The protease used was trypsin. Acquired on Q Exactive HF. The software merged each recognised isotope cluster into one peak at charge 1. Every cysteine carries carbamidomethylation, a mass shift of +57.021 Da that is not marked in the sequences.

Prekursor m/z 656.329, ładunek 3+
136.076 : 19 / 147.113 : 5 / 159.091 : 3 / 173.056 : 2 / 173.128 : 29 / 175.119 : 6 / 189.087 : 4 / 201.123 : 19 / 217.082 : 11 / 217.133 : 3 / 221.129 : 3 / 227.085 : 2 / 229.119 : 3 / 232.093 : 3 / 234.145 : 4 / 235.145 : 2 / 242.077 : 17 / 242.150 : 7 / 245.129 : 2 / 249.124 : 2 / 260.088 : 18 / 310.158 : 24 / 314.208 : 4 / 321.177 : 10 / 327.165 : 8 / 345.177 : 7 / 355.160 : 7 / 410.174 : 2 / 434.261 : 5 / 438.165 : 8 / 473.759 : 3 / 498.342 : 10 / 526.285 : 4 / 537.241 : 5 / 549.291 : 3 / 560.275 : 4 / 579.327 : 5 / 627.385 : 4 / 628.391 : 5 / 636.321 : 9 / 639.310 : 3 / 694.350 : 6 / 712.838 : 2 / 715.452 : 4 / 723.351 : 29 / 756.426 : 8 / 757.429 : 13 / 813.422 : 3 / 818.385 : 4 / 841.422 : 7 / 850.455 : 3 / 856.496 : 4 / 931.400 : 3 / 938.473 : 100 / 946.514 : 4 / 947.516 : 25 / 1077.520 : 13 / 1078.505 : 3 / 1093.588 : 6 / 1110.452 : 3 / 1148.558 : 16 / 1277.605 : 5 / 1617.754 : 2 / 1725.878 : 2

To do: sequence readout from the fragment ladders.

Precursor (3+) at m/z 656.329: neutral mass 1965.965 Da.

The y series is read from the C-terminus and starts from water plus a proton (19.018):
y1 147.113: +128.095 = K
y2 234.145: +87.032 = S
y3 321.177: +87.032 = S
y4 434.261: +113.084 = L/I
y5 549.291: +115.030 = D
y6 636.321: +87.030 = S
y7 723.351: +87.030 = S
y8 1077.520: +354.169 = K(+226.08)
y9 1148.558: +71.038 = A
y10 1277.605: +129.047 = E
Subtracting the last y ion from MH+: 689.37 = an open gap

b ions read from the N-terminal end; the starting point is a proton (1.007):
b2 201.123: +200.116 = maybe L/I + S, or T + V; order not shown
b3 314.208: +113.085 = L/I

From b 314.208, y 1277.605 and the neutral mass: 376.17 = an open gap

Putting the steps together: <gap 200.116>L<gap 376.17>EAK(+226.08)SSDLSSK. This is not a full sequence. I and L are not distinguished.

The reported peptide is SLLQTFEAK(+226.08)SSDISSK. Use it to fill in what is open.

SL weighs 200.116, for the gap of 200.116.
QTF weighs 376.175, for the gap of 376.17.
Its calculated mass is 1965.972 Da, and the precursor gives 1965.965.

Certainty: 0.90
Explained peaks:
- y7, 723.351
- a2, 173.128
- b2, 201.123
- y9, 1148.558
- y8, 1077.520
- y3, 321.177
- y6, 636.321
- y10, 1277.605
- y4, 434.261
- y1, 147.113
- b3, 314.208
- y13-H2O^2+, 818.385
- y2, 234.145
- b5-NH3, 526.285
- y5, 549.291
- y10^2+, 639.310
- y11^2+, 712.838